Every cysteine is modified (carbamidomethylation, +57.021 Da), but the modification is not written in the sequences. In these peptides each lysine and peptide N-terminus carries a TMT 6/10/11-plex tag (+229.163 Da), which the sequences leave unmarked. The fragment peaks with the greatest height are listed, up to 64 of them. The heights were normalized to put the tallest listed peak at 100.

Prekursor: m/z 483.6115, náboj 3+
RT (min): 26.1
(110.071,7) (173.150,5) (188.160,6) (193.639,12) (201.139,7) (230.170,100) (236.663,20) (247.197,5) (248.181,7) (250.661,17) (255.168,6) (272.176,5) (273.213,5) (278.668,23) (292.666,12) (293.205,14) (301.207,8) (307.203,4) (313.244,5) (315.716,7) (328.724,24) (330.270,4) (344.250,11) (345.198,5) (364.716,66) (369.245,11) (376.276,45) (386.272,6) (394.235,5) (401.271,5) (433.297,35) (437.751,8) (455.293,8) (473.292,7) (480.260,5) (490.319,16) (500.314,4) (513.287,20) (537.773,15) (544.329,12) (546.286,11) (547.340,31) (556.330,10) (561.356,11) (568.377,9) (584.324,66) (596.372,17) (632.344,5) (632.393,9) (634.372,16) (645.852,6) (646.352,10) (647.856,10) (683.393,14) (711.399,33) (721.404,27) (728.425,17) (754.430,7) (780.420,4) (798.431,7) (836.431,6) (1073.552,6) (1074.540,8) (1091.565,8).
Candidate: RNLDSSGNK, probability 0.99
Elemental formula: C54[13C]8H107N17[15N]2O20
Bond coverage: 8 of 8
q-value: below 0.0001
Source protein: Scaffold attachment factor B1 (Safb, D3YXK2)
Residues: 46-54
Species: Mus musculus
Order taken from the database: none
Fragment matches:
ion	m/z
y1+	376.276
y2+	490.319
y3+	547.340
y4+	634.372
y5+	721.404
y6+	836.431
b1+	386.272
b1++	193.639
b2+	500.314
b2++	250.661
b3++	307.203
b4+	728.425
b4++	364.716
b7++	480.260
b8+	1073.552
y2-NH3+	473.292
b3-NH3+	596.372
b4-NH3+	711.399
b5-NH3+	798.431
tag ion	230.170

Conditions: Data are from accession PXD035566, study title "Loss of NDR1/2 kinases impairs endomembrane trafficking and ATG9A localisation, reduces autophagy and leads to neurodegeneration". Organism: Mus musculus. The protein sample was treated with trypsin for digestion. Measured on Orbitrap Eclipse (HCD).